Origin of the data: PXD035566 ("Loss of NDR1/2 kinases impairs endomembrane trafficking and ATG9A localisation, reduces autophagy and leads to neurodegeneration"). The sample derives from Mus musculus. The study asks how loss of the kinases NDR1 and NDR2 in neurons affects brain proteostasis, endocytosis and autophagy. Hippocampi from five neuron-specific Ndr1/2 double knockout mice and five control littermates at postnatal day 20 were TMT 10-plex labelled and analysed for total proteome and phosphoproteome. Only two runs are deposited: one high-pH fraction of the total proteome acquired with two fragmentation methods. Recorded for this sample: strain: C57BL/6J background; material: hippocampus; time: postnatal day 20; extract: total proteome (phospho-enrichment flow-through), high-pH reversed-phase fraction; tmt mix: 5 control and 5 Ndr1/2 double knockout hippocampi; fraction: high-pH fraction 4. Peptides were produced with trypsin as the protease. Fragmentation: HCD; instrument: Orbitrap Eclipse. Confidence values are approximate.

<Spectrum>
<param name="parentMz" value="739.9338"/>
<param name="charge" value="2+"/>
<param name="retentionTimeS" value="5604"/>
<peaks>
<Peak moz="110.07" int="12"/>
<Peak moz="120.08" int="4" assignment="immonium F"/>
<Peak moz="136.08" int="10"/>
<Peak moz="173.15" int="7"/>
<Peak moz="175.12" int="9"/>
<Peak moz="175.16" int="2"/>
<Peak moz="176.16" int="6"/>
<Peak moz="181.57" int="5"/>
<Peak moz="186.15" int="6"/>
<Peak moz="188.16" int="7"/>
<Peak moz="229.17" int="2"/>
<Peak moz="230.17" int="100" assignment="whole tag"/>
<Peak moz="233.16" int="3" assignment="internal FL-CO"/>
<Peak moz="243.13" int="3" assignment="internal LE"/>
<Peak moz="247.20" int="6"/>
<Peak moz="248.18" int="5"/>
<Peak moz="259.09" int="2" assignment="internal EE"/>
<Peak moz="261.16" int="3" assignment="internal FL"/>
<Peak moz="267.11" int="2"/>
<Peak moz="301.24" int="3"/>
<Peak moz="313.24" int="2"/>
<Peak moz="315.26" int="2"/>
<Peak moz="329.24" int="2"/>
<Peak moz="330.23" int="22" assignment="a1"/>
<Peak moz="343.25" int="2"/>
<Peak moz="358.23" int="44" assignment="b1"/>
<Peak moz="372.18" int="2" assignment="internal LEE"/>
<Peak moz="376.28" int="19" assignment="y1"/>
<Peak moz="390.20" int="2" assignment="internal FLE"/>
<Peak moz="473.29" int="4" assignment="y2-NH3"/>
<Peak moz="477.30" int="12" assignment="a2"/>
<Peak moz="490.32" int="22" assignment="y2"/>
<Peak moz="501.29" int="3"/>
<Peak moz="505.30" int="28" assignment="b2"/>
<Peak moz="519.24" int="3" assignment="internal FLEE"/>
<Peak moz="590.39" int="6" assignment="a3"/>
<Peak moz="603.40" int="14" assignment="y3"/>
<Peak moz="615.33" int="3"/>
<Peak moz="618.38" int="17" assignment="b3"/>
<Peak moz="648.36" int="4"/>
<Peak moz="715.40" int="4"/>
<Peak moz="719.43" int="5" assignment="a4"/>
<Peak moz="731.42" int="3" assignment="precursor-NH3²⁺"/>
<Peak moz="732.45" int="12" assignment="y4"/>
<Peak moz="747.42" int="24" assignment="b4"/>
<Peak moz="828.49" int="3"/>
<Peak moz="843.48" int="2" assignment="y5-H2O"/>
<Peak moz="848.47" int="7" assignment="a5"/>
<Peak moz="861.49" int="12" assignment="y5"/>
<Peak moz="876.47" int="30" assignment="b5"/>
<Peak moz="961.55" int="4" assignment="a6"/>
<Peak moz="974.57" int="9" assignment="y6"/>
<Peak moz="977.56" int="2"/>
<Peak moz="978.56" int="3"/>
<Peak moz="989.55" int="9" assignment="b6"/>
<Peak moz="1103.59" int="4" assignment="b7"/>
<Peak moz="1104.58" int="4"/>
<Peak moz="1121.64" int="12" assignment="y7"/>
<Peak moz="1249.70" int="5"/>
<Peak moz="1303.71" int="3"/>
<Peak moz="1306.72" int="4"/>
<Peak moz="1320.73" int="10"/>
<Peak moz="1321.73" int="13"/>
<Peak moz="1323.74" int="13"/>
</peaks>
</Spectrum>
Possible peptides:
1. (+229.16)-QFLEEINK(+229.16), confident
Modified residues: a TMT 6/10/11-plex tag on the N-terminus and a TMT 6/10/11-plex tag on K8; Mass error: -1.1 ppm; Intensity explained: 73%; Bond coverage: 7 of 7; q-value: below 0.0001; Species: Mus musculus; Precursor neutral mass: 1477.853 Da; Order taken from the database: none